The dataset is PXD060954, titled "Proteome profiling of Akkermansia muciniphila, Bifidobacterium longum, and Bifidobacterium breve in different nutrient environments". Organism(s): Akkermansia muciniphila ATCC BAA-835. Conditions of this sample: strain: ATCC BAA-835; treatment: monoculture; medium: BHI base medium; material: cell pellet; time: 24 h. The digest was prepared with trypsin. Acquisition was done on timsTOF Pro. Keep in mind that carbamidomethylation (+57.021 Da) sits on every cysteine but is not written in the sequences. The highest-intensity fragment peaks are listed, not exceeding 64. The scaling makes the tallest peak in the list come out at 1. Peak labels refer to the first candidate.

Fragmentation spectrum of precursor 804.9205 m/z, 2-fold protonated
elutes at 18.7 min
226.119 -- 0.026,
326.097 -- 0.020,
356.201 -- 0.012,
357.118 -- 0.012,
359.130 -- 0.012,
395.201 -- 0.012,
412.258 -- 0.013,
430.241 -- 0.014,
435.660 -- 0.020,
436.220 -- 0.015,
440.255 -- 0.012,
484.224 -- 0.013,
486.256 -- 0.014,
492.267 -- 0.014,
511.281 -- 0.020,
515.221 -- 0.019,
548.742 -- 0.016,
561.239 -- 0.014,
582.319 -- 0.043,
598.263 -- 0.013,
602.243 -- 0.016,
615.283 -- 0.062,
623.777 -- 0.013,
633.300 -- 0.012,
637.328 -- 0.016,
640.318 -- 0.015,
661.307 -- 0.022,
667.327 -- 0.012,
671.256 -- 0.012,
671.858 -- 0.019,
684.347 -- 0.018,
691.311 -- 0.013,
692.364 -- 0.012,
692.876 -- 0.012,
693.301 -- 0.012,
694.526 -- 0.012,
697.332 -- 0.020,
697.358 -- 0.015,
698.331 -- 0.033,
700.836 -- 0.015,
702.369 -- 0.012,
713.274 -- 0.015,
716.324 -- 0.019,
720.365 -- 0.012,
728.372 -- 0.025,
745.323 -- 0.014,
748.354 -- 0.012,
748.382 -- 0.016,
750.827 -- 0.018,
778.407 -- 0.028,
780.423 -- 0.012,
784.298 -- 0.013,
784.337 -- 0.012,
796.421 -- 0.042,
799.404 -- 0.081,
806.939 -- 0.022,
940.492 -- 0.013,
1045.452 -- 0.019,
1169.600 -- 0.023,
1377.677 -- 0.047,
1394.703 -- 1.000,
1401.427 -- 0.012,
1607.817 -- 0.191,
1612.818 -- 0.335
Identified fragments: 226.119 is internal-PQ; 395.201 is y3; 440.255 is b4; 511.281 is b5; 582.319 is b6; 598.263 is y5-NH3; 615.283 is y5; 640.318 is y12-H2O 2+; 697.358 is b7; 728.372 is y6; 748.382 is y14 2+; 796.421 is precursor-NH3 2+; 799.404 is y7; 1169.600 is y11; 1377.677 is b13; 1394.703 is y13
Peptide: ITPQAADIALGYYGR
Assignment confidence: 0.99
Next best: none found
Precursor error: -2.7 ppm; Matched intensity: 54%; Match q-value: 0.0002; Protein match: Methylmalonyl-CoA carboxytransferase (Amuc_2034, B2UP73); Organism: Akkermansia muciniphila; Specificity: one end was not made by the enzyme; Order not fixed by the main ion series: P3-Q4, G11-Y12, G14-R15